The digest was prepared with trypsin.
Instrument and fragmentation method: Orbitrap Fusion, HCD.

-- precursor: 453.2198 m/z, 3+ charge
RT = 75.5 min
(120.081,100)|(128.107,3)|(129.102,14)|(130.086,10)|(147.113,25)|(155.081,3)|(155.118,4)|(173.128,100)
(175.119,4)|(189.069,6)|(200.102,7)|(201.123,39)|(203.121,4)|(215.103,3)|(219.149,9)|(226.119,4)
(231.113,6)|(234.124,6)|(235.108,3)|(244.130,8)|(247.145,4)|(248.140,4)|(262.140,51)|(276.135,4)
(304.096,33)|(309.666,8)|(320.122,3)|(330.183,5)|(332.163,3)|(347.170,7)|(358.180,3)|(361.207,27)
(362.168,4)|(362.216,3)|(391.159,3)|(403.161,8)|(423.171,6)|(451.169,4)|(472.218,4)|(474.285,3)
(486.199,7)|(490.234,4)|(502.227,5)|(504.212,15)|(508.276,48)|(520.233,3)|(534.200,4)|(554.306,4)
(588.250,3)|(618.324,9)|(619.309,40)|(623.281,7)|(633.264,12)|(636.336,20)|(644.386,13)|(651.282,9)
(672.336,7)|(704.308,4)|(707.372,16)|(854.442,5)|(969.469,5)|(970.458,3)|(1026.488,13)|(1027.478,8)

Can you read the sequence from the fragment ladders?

Neutral precursor mass: 1356.638 Da, from m/z 453.2198 at charge 3+.

Start at 19.018 (water plus a proton) and follow the y series from the C-terminus:
y1 147.113: +128.095 = K
y2 262.140: +115.027 = D
y3 361.207: +99.067 = V
y4 508.276: +147.069 = F
y5 636.336: +128.060 = Q
y6 707.372: +71.036 = A
y7 854.442: +147.070 = F
y8 969.469: +115.027 = D
y9 1026.488: +57.019 = G
MH+ exceeds the last y ion by 331.16, corresponding to an unresolved gap

b ions in order from the N-terminus, measured from a proton (1.007):
b2 201.123: +200.116 = a gap (could be L/I + S, or T + V, in either order)
b3 332.163: +131.040 = M
b5 504.212: +172.049 = a gap (could be D + G, in either order)
b6 651.282: +147.070 = F

Partial sequence: <200.116>MGDFAQFVDK.

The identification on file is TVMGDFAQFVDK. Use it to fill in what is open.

200.116 = TV (calculated 200.116)
Its calculated mass is 1356.638 Da, and the precursor gives 1356.638.

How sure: secure
Peaks accounted for: imm F at 120.081, a(2) at 173.128, y(2) at 262.140, y(4) at 508.276, y(5)-NH3 at 619.309, b(2) at 201.123, internal MGD at 304.096, y(3) at 361.207, y(1) at 147.113, y(5) at 636.336, y(6) at 707.372, b(5) at 504.212, y(1)-H2O at 129.102, y(9) at 1026.488, b(6)-H2O at 633.264, y(1)-NH3 at 130.086, y(5)-H2O at 618.324, internal FV-CO at 219.149, b(6) at 651.282, y(2)-H2O at 244.130, internal VMGD at 403.161, y(5)-H2O++ at 309.666, internal AQ at 200.102, internal FAQ at 347.170, b(5)-H2O at 486.199, internal MG at 189.069, y(8) at 969.469, y(7) at 854.442, internal QF-CO at 248.140, internal FVD at 362.168, internal QF at 276.135, internal FV at 247.145, b(7)-H2O at 704.308, internal GDF at 320.122, internal GDFA at 391.159, b(3) at 332.163, internal VD at 215.103